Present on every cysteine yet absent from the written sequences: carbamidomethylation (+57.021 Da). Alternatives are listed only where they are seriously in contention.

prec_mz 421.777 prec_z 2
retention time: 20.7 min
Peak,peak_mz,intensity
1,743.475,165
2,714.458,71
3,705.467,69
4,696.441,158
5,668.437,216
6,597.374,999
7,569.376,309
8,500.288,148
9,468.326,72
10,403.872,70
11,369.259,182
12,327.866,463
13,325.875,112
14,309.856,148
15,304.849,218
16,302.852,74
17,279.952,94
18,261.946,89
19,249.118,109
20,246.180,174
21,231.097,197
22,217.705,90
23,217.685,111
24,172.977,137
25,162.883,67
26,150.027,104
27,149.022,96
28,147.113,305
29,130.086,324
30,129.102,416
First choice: VLRVEVK
Confidence in the match: fairly high, 95%
Molecular formula: C38H71N11O10
Matched intensity: 54%
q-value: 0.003
Source protein: 3-methylcrotonyl-CoA carboxylase subunit alpha (MccA) (KXV57_004123, A0A9P8NIW8)
Protein's organism: Aspergillus fumigatus
Observed mass: 841.539 Da
Order not shown by the fragments: L2-R3
Fragment annotation: 129.102: y1-H2O, 130.086: y1-NH3, 147.113: y1, 246.180: y2, 369.259: b3, 468.326: b4, 569.376: a5, 597.374: b5, 696.441: b6, 743.475: y6

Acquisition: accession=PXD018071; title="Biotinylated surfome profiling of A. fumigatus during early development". Species of origin: Aspergillus fumigatus CEA10. Recorded for this sample: strain: CEA10; extract: SDS buffer extract. Enzymatic digestion was performed using trypsin. Spectra from Q Exactive HF.